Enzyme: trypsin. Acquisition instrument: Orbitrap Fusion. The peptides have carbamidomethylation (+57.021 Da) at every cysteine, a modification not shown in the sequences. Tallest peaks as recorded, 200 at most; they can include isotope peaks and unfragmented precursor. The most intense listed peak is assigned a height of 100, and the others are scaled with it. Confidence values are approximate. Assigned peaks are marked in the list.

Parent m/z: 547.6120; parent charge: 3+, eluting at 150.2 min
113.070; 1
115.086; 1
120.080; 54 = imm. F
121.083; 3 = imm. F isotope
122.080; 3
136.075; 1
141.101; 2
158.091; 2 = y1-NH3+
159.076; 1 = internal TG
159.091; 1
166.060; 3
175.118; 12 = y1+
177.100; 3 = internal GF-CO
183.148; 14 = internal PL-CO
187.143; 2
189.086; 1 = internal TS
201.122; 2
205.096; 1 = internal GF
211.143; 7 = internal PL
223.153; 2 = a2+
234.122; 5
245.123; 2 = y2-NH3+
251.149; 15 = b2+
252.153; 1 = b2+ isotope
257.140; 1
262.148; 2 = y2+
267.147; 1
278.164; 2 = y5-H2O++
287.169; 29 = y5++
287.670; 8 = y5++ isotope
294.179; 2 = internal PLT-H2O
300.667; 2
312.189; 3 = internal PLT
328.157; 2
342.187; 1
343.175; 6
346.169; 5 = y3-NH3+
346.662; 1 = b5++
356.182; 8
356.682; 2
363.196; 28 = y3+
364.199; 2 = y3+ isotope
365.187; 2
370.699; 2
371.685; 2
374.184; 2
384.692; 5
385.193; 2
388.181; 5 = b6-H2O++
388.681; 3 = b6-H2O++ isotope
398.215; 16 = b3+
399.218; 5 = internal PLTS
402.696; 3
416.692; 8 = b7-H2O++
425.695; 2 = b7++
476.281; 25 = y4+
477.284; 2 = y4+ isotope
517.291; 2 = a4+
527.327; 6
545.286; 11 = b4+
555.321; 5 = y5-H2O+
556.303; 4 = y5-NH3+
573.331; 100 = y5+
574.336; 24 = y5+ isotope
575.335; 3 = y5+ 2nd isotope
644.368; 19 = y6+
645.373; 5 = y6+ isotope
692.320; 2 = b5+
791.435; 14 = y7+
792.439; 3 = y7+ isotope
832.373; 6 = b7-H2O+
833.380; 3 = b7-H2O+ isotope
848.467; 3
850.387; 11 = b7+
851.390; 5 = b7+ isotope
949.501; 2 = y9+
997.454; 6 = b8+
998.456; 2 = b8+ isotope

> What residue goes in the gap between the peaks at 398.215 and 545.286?
It works out to 147.071, which fits phenylalanine (F) (residue mass 147.068).

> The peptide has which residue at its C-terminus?
Arginine [R].

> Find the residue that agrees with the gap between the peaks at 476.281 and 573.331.
Subtraction gives 97.050, which matches the residue mass of proline (P) (97.053).

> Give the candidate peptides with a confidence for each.
* LHFFM[+15.9949]TGFAPLTSR [99%]

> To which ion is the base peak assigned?
The peak at m/z 573.331 is assigned to y5+, which represents the last 5 residues (PLTSR), charge 1+.

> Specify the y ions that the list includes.
y1, y2, y3, y4, y5, y6, y7 and y9.

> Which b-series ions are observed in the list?
b2, b3, b4, b5, b7 and b8.